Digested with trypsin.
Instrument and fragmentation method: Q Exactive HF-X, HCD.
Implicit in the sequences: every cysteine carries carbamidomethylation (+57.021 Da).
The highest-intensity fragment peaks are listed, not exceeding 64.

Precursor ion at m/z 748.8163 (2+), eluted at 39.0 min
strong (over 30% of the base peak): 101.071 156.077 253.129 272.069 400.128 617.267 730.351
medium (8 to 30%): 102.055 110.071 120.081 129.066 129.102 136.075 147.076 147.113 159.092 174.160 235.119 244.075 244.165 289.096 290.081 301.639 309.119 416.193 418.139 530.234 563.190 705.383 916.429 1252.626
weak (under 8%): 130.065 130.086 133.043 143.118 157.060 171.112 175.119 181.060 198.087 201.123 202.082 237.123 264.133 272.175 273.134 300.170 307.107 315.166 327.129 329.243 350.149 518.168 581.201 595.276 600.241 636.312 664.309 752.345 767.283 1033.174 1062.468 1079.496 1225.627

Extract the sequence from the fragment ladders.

The neutral mass of the precursor (m/z 748.8163, 2+) is 1495.618 Da.

Beginning at water plus a proton (19.018), read the y ions from the C-terminus:
y1 156.077: +137.059 = H
y2 253.129: +97.052 = P
y3 416.193: +163.064 = Y
y4 530.234: +114.041 = N
y5 617.267: +87.033 = S
y6 730.351: +113.084 = L/I
y7 916.429: +186.078 = W
y8 1079.496: +163.067 = Y
The whole peptide (MH+) lies 417.13 above the last y ion, matching residues left unassigned

b series from the N-terminal end, starting value H+ (1.007):
b2 290.081: +289.074 = a gap that could be C(+57.02) + E
b3 418.139: +128.058 = Q
b4 581.201: +163.062 = Y
b5 767.283: +186.082 = W

So far the sequence reads {289.074}QYWLSNYPH, with masses in place of the unread parts. I and L are not distinguished.

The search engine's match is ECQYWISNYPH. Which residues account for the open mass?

EC[Carbamidomethyl] accounts for the 289.074 gap (calc. 289.073).
Total: 1495.619 Da calculated, 1495.618 Da from the precursor.

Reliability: secure, 99%
Identified fragments: 156.077 y1, 253.129 y2, 416.193 y3, 530.234 y4, 617.267 y5, 730.351 y6, 916.429 y7, 1079.496 y8, 290.081 b2, 418.139 b3, 581.201 b4, 767.283 b5, 235.119 y2-H2O, 600.241 y5-NH3, 1062.468 y8-NH3, 595.276 y9-H2O 2+, 272.069 b2-H2O, 400.128 b3-H2O, 563.190 b4-H2O, 102.055 a1, 201.123 internal IS, 202.082 internal SN, 272.175 internal WI-CO, 289.096 internal CQ, 300.170 internal WI, 315.166 internal ISN, 350.149 internal YW, 101.071 imm Q, 110.071 imm H, 133.043 imm C(cam), 136.075 imm Y, 159.092 imm W